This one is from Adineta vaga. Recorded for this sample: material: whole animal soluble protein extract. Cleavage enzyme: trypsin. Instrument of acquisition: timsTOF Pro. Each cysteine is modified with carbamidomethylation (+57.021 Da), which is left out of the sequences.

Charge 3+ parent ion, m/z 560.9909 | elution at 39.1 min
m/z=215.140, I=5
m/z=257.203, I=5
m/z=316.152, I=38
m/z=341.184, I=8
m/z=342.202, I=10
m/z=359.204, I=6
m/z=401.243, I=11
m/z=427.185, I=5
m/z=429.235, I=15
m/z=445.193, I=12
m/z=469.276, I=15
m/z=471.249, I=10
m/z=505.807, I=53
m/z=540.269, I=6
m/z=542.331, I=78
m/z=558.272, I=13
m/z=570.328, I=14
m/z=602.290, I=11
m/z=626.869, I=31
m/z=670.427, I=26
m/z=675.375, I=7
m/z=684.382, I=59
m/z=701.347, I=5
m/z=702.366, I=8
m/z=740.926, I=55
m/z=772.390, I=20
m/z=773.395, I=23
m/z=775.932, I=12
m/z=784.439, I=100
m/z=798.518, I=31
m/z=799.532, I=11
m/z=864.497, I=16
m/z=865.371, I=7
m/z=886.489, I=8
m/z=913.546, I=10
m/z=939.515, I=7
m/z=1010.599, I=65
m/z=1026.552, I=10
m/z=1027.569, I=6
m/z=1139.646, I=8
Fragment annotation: 542.331 y5; 670.427 y6; 798.518 y7; 913.546 y8; 1010.599 y9; 505.807 y9++; 626.869 y11++; 684.382 y12++; 740.926 y13++; 784.439 y14++; 429.235 b4; 1139.646 b10; 570.328 b10++; 675.375 y12-H2O++; 775.932 y14-NH3++; 401.243 a4; 316.152 internal SLD; 341.184 internal PN(+0.98)K; 342.202 internal LDL; 469.276 internal PN(+0.98)KK; 471.249 internal LDLE
Match: ISLDLEPN(+0.98)KKPGQLK
Certainty: near certain
Chemical formula: C75H129N19O24; Calculated monoisotopic mass: 1679.9458 Da; Precursor mass error: +3.0 ppm; Bonds covered: 9 of 14; Residues whose order the peaks leave open: L5-E6, P11-K15